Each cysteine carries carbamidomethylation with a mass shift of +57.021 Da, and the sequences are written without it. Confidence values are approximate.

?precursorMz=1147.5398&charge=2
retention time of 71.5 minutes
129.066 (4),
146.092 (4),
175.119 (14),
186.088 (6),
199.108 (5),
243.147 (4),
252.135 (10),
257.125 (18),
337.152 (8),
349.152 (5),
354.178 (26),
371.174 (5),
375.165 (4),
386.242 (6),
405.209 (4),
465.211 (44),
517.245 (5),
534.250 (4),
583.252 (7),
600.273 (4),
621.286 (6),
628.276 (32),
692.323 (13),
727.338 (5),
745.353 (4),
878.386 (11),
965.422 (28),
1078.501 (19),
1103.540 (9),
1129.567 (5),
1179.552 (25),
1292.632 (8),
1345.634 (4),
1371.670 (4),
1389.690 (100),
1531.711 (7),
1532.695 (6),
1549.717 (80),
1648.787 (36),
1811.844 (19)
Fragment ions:
  175.119 y1
  405.209 y3
  534.250 y4
  621.286 y5
  692.323 y6
  878.386 y8
  965.422 y9
  1078.501 y10
  1179.552 y11
  1292.632 y12
  1389.690 y13
  1549.717 y14
  1648.787 y15
  1811.844 y16
  745.353 b7
  1371.670 y13-H2O
  1531.711 y14-H2O
  1532.695 y14-NH3
  337.152 b4-H2O
  465.211 b5-H2O
  628.276 b6-H2O
  727.338 b7-H2O
  199.108 a2
  129.066 int(AG)
  186.088 int(GQ)
  257.125 int(AGQ)
  349.152 int(GQY)
  354.178 int(PAGQ)
  371.174 int(CPL)
Candidates:
1. EPAGQYVCPLTLSGEASETER (0.99)
Monoisotopic mass: 2293.0532 Da; Precursor mass error: +5.1 ppm; Bond coverage: 14 of 20; From protein: Membrane protein, putative (TGME49_310000, A0A125YM56); Species: Toxoplasma gondii; Observed mass: 2293.065 Da; Order taken from the database: E1-Q5, G14-E15, T19-E20

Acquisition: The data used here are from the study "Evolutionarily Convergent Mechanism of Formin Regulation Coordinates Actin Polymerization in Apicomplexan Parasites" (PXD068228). This one is from Toxoplasma gondii ME49. The study asks how formin 1 (FRM1) in Toxoplasma gondii is positioned at the parasite apex and regulated during the switch from intracellular replication to motility. Proteins bound to beads, likely co-purifying with FRM1, were identified by mass spectrometry; this revealed a complex with a protein methyltransferase. Sample details: strain: ME49; extract: in-gel tryptic digest. The peptides come from proteins digested with trypsin. The data come from Orbitrap Eclipse.